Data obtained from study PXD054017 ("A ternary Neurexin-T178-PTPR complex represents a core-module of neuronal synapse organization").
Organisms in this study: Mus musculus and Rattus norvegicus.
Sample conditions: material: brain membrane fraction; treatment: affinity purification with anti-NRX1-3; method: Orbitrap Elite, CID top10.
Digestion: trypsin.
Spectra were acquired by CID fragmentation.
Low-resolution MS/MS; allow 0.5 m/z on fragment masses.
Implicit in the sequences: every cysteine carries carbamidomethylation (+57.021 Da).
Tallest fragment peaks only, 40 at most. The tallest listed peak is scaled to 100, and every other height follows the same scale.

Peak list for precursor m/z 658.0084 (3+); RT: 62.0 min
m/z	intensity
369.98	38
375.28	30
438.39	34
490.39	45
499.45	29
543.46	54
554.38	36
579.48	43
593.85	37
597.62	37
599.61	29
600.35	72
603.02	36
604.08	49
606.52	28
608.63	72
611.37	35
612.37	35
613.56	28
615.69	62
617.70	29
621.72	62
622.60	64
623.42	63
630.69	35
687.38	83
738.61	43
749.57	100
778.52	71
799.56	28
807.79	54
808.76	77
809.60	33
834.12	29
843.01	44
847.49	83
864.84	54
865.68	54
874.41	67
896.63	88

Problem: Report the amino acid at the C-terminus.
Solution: It is arginine (R).

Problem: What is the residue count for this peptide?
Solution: Residue count: 18.

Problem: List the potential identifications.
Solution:
1) [Gln->pyro-Glu]-QRPTIGLFTQCSGPASLR, 99%

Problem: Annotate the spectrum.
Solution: y_3 375.28, b_9^2+ 499.45, y_5 543.46, b_5 579.48, y_6 600.35, y_11^2+ 612.37, b_7 749.57, b_15^2+ 799.56, b_16-H2O^2+ 834.12, b_16^2+ 843.01, y_8 847.49, b_8 896.63

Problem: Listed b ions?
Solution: b5, b7, b8, b9, b15 and b16.

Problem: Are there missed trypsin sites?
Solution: None were missed.